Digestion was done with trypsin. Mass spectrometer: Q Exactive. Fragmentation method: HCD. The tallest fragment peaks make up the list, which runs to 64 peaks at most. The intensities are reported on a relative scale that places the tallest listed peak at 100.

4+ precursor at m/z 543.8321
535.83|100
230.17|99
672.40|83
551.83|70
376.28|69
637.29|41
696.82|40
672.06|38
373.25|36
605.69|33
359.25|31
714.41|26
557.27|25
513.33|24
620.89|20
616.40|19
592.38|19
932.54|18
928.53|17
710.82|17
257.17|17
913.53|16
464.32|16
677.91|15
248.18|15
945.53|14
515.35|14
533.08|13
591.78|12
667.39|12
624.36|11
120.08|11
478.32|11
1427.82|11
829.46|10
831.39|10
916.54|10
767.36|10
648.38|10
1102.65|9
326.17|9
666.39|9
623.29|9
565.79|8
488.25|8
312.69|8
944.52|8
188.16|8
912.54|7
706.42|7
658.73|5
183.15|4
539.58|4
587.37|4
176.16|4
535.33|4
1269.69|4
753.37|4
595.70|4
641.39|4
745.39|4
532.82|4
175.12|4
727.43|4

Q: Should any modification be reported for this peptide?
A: Yes, it is modified: a TMT 6/10/11-plex tag on the N-terminus, a TMT 6/10/11-plex tag on K3 and a TMT 6/10/11-plex tag on K14.

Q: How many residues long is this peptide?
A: Peptide length = 14 residues.

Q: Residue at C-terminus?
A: Residue: lysine (K).

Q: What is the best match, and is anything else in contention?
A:
* (tmt)-GTK(tmt)PIDLGNGQTRK(tmt), probability 99%

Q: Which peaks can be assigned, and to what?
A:
230.17  whole tag
326.17  PID internal
373.25  b3(2+)
376.28  y1
478.32  b5(2+)
515.35  y2-NH3
535.83  b6(2+)
539.58  p-NH3(4+)
551.83  y8(2+)
592.38  b7(2+)
595.70  y12(3+)
616.40  y3-NH3
620.89  b8(2+)
677.91  b9(2+)
706.42  b10(2+)
714.41  y11(2+)
1102.65  y8
1427.82  y11

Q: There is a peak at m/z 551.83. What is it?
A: The peak at m/z 551.83 is the ion y8(2+), which here means the last 8 residues (LGNGQTRK), charge 2+.

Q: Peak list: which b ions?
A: b3, b5, b6, b7, b8, b9 and b10.

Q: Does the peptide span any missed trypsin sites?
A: Number missed: 1, directly after R13.